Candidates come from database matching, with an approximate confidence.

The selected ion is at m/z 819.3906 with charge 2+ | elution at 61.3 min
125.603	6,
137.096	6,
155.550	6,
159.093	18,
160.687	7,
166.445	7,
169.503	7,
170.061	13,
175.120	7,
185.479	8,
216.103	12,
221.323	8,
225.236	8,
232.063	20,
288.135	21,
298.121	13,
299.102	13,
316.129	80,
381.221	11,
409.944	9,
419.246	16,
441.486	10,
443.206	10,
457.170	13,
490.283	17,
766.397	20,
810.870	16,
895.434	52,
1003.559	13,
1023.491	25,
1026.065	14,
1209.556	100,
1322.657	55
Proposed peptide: WQ[Deamidated]IGEQEFEALMR
Match probability: 0.99
Also possible: none
Error: +6.8 ppm
Bond coverage: 8 of 12
Protein: Alpha-adducin (ADD1, P35611)
Protein positions: 370-382
Organism: Homo sapiens
Annotation:
175.12	y1
419.25	y3
490.28	y4
766.40	y6
895.43	y7
1023.49	y8
1209.56	y10
1322.66	y11
316.13	b2
298.12	b2-H2O
299.10	b2-NH3
288.14	a2
810.87	parent-NH3^2+
159.09	Imm-W

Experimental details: Sample species: Homo sapiens. The protease here was trypsin. Fragmented using HCD.